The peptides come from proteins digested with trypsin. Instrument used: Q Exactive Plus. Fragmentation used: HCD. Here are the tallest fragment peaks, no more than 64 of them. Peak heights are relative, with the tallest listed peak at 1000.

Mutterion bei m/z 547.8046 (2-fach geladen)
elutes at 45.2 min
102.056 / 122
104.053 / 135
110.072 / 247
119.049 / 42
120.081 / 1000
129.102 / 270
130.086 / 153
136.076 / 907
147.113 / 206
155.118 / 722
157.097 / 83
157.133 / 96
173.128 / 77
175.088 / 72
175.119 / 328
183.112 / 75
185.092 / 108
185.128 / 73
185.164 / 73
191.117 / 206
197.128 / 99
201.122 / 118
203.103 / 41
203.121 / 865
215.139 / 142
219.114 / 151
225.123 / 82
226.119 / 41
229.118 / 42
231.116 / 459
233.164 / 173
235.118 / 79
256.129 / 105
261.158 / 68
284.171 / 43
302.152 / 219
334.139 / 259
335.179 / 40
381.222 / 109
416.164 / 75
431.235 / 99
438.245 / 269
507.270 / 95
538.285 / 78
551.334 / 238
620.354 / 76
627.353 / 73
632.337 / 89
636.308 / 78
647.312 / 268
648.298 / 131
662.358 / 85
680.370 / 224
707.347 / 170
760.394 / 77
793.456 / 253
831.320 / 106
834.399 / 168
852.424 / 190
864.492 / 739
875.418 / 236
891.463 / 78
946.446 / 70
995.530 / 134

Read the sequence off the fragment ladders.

A neutral mass of 1093.595 Da follows from the precursor at m/z 547.8046 with charge 2+.

Reading the y ions from the C-terminus, with water plus a proton (19.018) as the start:
y1 147.113: +128.095 = K
y2 284.171: +137.058 = H
y3 381.222: +97.051 = P
y4 438.245: +57.023 = G
y5 551.334: +113.089 = L/I
y6 680.370: +129.036 = E
y7 793.456: +113.086 = L/I
y8 864.492: +71.036 = A
y9 995.530: +131.038 = M
What remains between the final y ion and the whole peptide (MH+)? 99.07 = V

b ladder (N-terminus first), start = proton (1.007):
b2 231.116: +230.109 = a gap that may be E + T, or M + V (this step gives no order)
b3 302.152: +71.036 = A

Result: VMALELGPHK, 1093.595 Da (calculated). The mass differences alone cannot distinguish L from I.

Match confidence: very strong
Peak labels: 102.056 (immonium E), 104.053 (immonium M), 110.072 (immonium H), 129.102 (y1-H2O), 130.086 (y1-NH3), 147.113 (y1), 203.121 (a2), 231.116 (b2), 284.171 (y2), 302.152 (b3), 381.222 (y3), 438.245 (y4), 551.334 (y5), 662.358 (y6-H2O), 680.370 (y6), 793.456 (y7), 864.492 (y8), 995.530 (y9)